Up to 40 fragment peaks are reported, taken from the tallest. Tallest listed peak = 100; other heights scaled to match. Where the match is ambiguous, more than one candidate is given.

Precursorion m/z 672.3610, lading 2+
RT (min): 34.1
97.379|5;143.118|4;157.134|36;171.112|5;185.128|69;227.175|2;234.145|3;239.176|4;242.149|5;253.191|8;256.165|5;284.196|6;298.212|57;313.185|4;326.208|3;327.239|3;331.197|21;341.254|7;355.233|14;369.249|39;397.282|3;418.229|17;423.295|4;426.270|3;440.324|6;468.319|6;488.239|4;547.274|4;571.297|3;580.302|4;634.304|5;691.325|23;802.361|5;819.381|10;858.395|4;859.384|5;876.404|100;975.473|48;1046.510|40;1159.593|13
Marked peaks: 143.12 = internal AV-CO, 157.13 = a2, 171.11 = internal AV, 185.13 = b2, 227.18 = internal LL, 234.15 = y2, 284.20 = internal LAV, 298.21 = b3, 313.19 = y3-H2O, 331.20 = y3, 341.25 = a4, 369.25 = b4, 397.28 = internal LLAV, 418.23 = y4, 440.32 = a5, 468.32 = b5, 488.24 = y10^2, 547.27 = y5, 571.30 = y12-H2O^2, 580.30 = y12^2, 634.30 = y6, 691.33 = y7, 802.36 = y8-NH3, 819.38 = y8, 858.40 = y9-H2O, 859.38 = y9-NH3, 876.40 = y9, 975.47 = y10, 1046.51 = y11, 1159.59 = y12
Interpretation: ALLAVGQGSESPSK
Confidence: confident
Mods: none
Mass error: -1.3 ppm
Bond coverage: 11 of 13
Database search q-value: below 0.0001
Source protein: Probable cytosol aminopeptidase (pepA, A1B0H0)
Location: 263-276
Organism: Paracoccus denitrificans

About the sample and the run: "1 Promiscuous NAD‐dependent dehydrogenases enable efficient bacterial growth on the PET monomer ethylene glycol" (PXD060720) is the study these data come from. The sample derives from Paracoccus denitrificans SD1. The sample: material: cells. Digestion protease: trypsin. Peptides were fragmented with HCD and the spectra were recorded on Orbitrap Exploris 480.